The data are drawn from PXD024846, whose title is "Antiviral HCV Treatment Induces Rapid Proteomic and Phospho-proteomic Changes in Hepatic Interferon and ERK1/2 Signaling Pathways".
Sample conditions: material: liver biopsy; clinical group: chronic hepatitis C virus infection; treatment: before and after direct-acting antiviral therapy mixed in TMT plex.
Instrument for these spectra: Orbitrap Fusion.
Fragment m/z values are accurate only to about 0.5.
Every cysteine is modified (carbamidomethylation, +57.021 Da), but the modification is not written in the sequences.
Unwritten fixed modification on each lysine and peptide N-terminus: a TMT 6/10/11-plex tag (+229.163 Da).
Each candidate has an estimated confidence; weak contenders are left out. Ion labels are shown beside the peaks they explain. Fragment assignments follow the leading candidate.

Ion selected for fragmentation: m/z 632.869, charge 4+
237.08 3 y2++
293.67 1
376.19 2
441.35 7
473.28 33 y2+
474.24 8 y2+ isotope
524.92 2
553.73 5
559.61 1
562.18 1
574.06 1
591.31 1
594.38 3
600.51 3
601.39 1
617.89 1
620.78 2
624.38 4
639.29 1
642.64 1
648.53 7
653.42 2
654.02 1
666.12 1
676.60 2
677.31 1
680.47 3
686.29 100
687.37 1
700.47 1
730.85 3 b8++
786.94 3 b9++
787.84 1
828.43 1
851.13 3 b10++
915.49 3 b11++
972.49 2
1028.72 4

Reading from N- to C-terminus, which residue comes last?
Lysine, i.e. K.

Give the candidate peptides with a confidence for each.
T[+79.9663]LKPQPQQLQQNLPK
Reliability: 0.99

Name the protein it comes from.
Uncharacterized protein C11orf52 (C11orf52, Q96A22), residues 30 to 44.